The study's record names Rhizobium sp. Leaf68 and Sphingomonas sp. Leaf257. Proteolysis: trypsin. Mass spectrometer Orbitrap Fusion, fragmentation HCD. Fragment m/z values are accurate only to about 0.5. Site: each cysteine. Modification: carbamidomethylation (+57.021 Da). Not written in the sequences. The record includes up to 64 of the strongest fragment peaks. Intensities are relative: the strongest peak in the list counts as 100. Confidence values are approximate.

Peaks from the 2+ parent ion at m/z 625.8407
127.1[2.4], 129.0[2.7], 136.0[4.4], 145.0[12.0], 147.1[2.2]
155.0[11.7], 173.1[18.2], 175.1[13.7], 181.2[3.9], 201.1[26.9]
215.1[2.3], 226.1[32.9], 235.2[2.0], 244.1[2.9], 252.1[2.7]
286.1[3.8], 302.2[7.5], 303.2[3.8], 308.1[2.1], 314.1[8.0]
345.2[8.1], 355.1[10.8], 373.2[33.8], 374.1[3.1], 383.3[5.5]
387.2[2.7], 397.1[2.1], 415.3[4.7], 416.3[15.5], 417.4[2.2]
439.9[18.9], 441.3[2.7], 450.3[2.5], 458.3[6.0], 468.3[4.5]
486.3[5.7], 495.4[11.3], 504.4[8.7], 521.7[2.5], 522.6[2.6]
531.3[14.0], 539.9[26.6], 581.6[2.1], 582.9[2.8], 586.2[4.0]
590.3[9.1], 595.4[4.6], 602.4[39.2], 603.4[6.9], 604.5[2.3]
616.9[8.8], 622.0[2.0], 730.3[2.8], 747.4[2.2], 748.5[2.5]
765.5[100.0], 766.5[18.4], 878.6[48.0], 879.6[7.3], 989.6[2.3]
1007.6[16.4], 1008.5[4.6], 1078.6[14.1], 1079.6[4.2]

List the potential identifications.
- ATAEIYADLKR | 99%

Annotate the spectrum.
175.1: y1, 303.2: y2, 416.3: y3, 531.3: y4, 602.4: y5, 765.5: y6, 383.3: y6++, 878.6: y7, 439.9: y7++, 1007.6: y8, 504.4: y8++, 1078.6: y9, 539.9: y9++, 590.3: y10++, 173.1: b2, 244.1: b3, 373.2: b4, 486.3: b5, 286.1: y2-NH3, 747.4: y6-H2O, 748.5: y6-NH3, 989.6: y8-H2O, 495.4: y8-H2O++, 155.0: b2-H2O, 226.1: b3-H2O, 355.1: b4-H2O, 468.3: b5-H2O, 145.0: a2, 345.2: a4, 458.3: a5, 616.9: prec-H2O++, 136.0: Imm-Y, 374.1: b4 isotope, 417.4: y3 isotope, 603.4: y5 isotope, 766.5: y6 isotope, 879.6: y7 isotope, 1008.5: y8 isotope, 1079.6: y9 isotope

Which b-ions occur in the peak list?
b2, b3, b4 and b5.